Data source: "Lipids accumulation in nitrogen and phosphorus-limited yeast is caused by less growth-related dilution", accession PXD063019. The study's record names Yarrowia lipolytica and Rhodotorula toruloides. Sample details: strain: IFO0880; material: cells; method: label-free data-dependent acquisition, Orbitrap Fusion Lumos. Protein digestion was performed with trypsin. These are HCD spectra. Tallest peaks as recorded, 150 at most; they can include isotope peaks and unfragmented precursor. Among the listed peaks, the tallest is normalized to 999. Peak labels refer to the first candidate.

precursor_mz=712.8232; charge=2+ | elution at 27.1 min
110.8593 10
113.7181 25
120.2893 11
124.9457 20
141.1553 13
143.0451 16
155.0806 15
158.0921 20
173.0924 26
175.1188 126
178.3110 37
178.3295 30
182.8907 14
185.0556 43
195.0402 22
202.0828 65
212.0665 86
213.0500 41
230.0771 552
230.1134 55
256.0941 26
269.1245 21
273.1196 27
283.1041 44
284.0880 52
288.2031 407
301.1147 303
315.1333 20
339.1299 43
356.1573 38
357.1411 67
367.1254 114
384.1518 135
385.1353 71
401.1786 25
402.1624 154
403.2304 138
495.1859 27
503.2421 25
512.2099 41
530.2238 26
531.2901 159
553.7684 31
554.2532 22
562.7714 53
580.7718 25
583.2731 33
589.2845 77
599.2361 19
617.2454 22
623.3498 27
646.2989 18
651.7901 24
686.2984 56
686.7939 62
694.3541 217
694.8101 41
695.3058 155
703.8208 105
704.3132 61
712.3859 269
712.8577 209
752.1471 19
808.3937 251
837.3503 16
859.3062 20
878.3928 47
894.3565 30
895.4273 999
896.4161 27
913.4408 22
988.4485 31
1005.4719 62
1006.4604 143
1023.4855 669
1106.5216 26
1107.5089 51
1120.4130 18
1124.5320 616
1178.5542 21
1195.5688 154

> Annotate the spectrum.
mz,ion
175.1188,y1
288.2031,y2
403.2304,y3
531.2901,y4
694.3541,y5
808.3937,y6
895.4273,y7
1023.4855,y8
1124.5320,y9
562.7714,y9 2+
1195.5688,y10
230.0771,b2
301.1147,b3
402.1624,b4
530.2238,b5
894.3565,b8
158.0921,y1-NH3
878.3928,y7-NH3
1005.4719,y8-H2O
1006.4604,y8-NH3
503.2421,y8-H2O 2+
1106.5216,y9-H2O
1107.5089,y9-NH3
553.7684,y9-H2O 2+
554.2532,y9-NH3 2+
1178.5542,y10-NH3
589.2845,y10-H2O 2+
646.2989,y11-H2O 2+
212.0665,b2-H2O
213.0500,b2-NH3
283.1041,b3-H2O
284.0880,b3-NH3
384.1518,b4-H2O
385.1353,b4-NH3
512.2099,b5-H2O
599.2361,b6-H2O
1120.4130,b10-NH3
202.0828,a2
273.1196,a3
703.8208,p-H2O 2+
704.3132,p-NH3 2+
155.0806,internal-AT-H2O
173.0924,internal-AT
230.1134,internal-TQ

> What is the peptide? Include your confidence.
DNATQSNYQDIR (99%)

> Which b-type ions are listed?
b2, b3, b4, b5 and b8.

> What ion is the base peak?
The ion y7 accounts for m/z 895.4273: the last 7 residues (SNYQDIR), charge 1+.